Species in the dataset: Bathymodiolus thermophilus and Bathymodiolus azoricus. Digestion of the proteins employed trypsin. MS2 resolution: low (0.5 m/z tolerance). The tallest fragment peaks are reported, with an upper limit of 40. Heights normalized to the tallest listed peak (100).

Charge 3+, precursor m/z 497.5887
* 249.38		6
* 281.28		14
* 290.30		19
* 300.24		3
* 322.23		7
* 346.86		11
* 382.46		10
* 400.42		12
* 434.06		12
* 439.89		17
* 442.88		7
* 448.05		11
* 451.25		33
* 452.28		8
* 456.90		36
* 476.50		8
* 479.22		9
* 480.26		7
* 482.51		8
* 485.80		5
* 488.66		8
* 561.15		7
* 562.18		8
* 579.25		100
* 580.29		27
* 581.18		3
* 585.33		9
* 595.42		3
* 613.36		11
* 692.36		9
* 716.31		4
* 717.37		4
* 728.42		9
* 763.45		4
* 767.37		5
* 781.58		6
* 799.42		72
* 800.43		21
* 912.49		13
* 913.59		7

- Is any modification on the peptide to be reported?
  Yes, the peptide has oxidation on M11.

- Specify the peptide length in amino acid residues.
  It has 12 residues.

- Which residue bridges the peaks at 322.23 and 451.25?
  The residue matching the gap of 129.02 is glutamate (E), residue mass 129.04.

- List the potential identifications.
  NEGRVRSLQEM(+15.99)R [very high, 99%]

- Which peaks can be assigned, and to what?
  - y4, 579.25
- b7, 799.42
- b8++, 456.90
- y3, 451.25
- y4 M+1, 580.29
- b7 M+1, 800.43
- y4++, 290.30
- b11+++, 439.89
- b8, 912.49
- b7++, 400.42
- y5++, 346.86
- b10++, 585.33
- y5, 692.36
- y3 M+1, 452.28
- y4-NH3, 562.18
- y2, 322.23
- y4-H2O, 561.15
- b8 M+1, 913.59